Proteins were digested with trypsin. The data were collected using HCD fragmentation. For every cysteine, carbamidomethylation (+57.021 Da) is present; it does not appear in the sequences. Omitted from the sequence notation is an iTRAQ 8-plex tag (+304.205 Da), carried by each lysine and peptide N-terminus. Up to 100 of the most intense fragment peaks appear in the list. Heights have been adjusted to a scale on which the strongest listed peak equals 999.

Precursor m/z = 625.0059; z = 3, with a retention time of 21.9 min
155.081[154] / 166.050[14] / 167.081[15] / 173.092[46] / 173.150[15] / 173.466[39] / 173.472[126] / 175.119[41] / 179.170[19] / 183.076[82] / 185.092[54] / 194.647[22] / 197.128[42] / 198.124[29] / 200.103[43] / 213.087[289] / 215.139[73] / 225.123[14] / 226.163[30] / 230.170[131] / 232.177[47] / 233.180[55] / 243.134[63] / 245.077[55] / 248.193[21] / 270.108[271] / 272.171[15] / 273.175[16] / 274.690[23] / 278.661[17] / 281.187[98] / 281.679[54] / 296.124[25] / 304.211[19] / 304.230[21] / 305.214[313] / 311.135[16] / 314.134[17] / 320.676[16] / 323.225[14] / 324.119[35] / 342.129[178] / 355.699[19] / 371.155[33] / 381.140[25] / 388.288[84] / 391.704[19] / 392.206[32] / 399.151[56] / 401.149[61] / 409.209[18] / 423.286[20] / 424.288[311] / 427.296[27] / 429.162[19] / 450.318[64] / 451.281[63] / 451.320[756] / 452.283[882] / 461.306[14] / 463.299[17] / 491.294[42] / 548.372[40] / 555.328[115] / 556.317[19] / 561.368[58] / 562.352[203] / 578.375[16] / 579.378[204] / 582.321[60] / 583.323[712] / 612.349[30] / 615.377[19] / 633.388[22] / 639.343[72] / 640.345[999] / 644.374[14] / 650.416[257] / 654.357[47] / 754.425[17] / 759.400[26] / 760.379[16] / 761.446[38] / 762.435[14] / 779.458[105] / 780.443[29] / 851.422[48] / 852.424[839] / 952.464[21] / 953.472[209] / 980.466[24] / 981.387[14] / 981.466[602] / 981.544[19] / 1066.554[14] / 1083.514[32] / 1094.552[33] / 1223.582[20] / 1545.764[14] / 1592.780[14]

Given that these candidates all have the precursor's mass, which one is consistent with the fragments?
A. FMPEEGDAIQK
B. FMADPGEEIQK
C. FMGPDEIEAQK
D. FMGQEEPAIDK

C

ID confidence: 99%
Assignments:
m/z 451.320: y1
m/z 226.163: y1(2+)
m/z 579.378: y2
m/z 650.416: y3
m/z 779.458: y4
m/z 452.283: b1
m/z 583.323: b2
m/z 640.345: b3
m/z 852.424: b5
m/z 981.466: b6
m/z 1094.552: b7
m/z 561.368: y2-18
m/z 562.352: y2-17
m/z 281.679: y2-17(2+)
m/z 633.388: y3-17
m/z 761.446: y4-18
m/z 762.435: y4-17
m/z 424.288: a1
m/z 555.328: a2
m/z 612.349: a3
m/z 953.472: a6
m/z 1066.554: a7
m/z 155.081: internal GP
m/z 185.092: internal PD-28
m/z 200.103: internal AQ
m/z 213.087: internal PD
m/z 215.139: internal EI-28
m/z 225.123: internal EI-18
m/z 243.134: internal EI
m/z 245.077: internal DE
m/z 270.108: internal GPD
m/z 324.119: internal PDE-18
m/z 342.129: internal PDE
m/z 399.151: internal GPDE
m/z 401.149: internal MGPD
m/z 305.214: tag ion